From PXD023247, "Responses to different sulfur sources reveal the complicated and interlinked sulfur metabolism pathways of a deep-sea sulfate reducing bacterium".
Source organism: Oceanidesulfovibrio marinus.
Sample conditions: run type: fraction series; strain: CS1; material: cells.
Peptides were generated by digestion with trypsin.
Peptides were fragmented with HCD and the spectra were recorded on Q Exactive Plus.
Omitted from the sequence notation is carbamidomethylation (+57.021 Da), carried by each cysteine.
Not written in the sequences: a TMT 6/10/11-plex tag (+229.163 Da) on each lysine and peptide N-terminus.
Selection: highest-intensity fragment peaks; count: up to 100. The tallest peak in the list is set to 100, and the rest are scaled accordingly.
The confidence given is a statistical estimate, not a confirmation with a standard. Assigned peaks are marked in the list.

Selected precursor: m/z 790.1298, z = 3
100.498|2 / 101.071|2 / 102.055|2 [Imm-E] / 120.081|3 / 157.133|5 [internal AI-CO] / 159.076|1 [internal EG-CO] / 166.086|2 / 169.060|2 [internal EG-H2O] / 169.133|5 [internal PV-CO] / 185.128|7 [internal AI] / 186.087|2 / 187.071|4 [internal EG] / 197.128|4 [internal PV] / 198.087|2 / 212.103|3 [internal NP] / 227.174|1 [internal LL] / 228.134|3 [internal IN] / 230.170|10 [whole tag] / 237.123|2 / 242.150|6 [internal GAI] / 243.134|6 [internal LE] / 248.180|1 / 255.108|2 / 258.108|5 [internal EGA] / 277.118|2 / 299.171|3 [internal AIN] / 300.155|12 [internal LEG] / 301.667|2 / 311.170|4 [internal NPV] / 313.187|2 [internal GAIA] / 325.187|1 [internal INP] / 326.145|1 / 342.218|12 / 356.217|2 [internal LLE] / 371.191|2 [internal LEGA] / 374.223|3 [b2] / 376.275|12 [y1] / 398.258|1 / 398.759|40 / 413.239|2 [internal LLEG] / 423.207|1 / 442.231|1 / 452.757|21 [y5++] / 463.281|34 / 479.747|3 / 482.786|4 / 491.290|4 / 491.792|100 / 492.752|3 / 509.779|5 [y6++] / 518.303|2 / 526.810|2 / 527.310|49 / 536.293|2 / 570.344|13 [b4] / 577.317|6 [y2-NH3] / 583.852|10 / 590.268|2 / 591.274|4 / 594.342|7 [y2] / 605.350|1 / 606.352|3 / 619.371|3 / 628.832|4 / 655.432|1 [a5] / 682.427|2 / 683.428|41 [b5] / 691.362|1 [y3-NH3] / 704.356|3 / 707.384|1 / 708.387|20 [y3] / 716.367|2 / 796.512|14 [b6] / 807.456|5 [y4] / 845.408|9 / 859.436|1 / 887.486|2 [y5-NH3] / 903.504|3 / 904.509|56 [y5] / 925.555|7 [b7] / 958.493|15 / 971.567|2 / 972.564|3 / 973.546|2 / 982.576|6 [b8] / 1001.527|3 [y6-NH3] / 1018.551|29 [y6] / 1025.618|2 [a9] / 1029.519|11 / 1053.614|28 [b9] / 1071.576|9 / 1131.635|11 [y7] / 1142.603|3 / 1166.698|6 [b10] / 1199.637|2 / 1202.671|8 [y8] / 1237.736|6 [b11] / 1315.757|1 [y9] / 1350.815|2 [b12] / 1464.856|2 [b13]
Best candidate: GSPVLLEGAIAINPVNW(diox)K
Conf.: fairly confident
Mods: dioxidation on W17
Theoretical neutral mass: 2367.3568 Da
Mass error: +4.6 ppm
Share of listed intensity explained: 52%
Precursor neutral mass: 2367.368 Da